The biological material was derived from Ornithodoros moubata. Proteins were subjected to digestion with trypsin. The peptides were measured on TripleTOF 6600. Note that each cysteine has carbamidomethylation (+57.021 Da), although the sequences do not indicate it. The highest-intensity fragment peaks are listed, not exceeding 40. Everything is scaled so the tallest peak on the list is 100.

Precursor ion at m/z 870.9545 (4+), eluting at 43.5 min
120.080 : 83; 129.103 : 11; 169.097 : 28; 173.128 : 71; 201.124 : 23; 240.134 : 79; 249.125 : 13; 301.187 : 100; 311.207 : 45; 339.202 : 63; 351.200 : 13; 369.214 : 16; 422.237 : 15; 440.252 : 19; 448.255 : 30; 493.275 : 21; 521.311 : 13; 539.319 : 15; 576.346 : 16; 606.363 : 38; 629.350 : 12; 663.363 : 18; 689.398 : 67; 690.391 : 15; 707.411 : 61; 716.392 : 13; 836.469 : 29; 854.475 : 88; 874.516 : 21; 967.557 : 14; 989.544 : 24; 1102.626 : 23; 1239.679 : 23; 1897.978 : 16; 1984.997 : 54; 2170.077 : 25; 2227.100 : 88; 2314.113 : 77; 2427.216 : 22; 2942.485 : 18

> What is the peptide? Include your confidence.
TVPAAVPGITFLSGGQSEEEASIHLDAINKFPGK [high, 99%]

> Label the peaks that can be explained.
301.187: y3, 448.255: y4, 576.346: y5, 690.391: y6, 874.516: y8, 989.544: y9, 1102.626: y10, 1239.679: y11, 1897.978: y17, 1984.997: y18, 2170.077: y20, 2227.100: y21, 2314.113: y22, 2427.216: y23, 2942.485: y28, 201.124: b2, 369.214: b4, 440.252: b5, 539.319: b6, 129.103: y1-H2O, 351.200: b4-H2O, 422.237: b5-H2O, 521.311: b6-H2O, 173.128: a2, 169.097: int PA, 240.134: int PAA, 249.125: int TF, 339.202: int VPAA, 493.275: int PAAVPG, 120.080: F immonium

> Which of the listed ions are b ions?
b2, b4, b5 and b6.

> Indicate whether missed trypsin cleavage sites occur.
1 altogether: after K30.

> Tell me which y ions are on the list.
y3, y4, y5, y6, y8, y9, y10, y11, y17, y18, y20, y21, y22, y23 and y28.